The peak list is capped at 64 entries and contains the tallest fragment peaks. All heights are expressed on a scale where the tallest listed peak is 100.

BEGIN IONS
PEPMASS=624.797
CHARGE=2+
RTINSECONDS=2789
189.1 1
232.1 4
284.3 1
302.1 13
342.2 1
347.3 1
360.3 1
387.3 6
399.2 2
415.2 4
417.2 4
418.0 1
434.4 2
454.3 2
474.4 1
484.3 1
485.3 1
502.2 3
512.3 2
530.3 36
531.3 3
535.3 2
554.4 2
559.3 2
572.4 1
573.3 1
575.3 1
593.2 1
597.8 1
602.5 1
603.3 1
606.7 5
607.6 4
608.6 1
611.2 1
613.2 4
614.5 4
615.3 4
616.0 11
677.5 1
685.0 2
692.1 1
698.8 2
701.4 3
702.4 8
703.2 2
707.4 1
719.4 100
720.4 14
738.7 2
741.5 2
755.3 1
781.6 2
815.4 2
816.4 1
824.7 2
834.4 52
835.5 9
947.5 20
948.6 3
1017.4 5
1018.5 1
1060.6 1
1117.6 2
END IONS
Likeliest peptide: MGLLDPSTSDGR
Confidence: 0.99
Explained intensity: 81% | Backbone bonds with an ion: 6 of 11
Labelled peaks: y2 232.1 | b3 302.1 | a4 387.3 | b4 415.2 | y4-NH3 417.2 | y4 434.4 | a5 502.2 | b5-H2O 512.3 | b5 530.3 | b5+i 531.3 | y11^2 559.3 | parent-H2O^2 616.0 | y7-H2O 701.4 | y7-NH3 702.4 | y7 719.4 | y7+i 720.4 | y8 834.4 | y8+i 835.5 | y9 947.5 | y9+i 948.6 | b10 1017.4 | b10+i 1018.5

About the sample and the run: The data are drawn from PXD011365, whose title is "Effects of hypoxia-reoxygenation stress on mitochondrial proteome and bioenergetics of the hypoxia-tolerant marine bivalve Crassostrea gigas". Species: Magallana gigas. Recorded for this sample: material: gill mitochondria. The enzyme used for digestion was trypsin. Fragmentation type: CID. Fragment tolerance: 0.5 m/z.